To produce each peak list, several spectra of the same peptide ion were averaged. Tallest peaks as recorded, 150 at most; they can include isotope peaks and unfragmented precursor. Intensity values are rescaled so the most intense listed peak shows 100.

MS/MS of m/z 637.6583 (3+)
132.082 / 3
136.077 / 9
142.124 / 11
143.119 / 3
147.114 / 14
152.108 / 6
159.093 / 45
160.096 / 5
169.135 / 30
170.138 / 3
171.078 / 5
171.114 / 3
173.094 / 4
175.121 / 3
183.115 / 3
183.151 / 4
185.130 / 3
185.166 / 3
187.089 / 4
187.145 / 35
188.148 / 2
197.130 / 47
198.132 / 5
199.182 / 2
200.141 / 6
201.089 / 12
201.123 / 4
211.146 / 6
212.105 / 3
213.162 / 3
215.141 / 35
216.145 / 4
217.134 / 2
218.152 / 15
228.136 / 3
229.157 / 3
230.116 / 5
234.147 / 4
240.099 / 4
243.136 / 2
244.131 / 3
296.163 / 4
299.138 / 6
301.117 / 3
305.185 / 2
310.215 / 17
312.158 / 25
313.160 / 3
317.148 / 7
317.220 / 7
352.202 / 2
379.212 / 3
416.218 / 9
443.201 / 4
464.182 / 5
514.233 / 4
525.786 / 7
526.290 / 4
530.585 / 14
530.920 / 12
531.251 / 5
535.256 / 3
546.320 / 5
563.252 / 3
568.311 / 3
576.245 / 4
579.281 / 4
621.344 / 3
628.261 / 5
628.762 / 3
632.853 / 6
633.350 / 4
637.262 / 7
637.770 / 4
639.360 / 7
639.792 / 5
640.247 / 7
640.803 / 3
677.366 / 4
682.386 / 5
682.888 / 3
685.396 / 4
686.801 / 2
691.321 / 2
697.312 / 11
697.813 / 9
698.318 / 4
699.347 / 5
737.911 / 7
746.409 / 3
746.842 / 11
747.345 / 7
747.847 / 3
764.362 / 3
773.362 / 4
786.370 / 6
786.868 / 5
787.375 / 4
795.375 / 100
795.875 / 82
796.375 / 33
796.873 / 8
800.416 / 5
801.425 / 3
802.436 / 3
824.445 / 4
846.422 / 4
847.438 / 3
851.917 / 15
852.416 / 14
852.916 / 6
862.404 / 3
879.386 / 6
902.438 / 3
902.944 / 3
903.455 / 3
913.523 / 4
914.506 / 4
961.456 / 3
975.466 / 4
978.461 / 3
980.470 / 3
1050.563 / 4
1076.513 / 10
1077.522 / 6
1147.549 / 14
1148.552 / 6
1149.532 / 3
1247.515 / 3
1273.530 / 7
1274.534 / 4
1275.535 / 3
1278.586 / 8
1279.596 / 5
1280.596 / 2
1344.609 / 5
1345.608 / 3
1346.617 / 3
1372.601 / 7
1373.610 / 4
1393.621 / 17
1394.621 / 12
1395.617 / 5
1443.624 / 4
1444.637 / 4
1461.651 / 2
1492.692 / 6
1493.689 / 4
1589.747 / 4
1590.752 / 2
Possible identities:
1. LTIPVDM[Oxidation]ATEFMTQVAK (98%)
Modified residues: oxidation on M7
Calculated monoisotopic mass: 1909.9529 Da
Explained intensity: 20%
Fragment ions: {"197.130": "b2-H2O", "187.145": "a2", "215.141": "b2", "312.158": "int. PVD", "310.215": "b3-H2O", "218.152": "y2", "147.114": "y1", "317.220": "y3", "200.141": "y2-H2O", "546.320": "y5", "198.132": "b2-H2O 13C", "201.123": "y2-NH3", "824.445": "y7", "216.145": "b2 13C", "677.366": "y6", "313.160": "int. PVD 13C", "188.148": "a2 13C"}

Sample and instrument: The specimen is from Escherichia coli. The fragmentation method was HCD.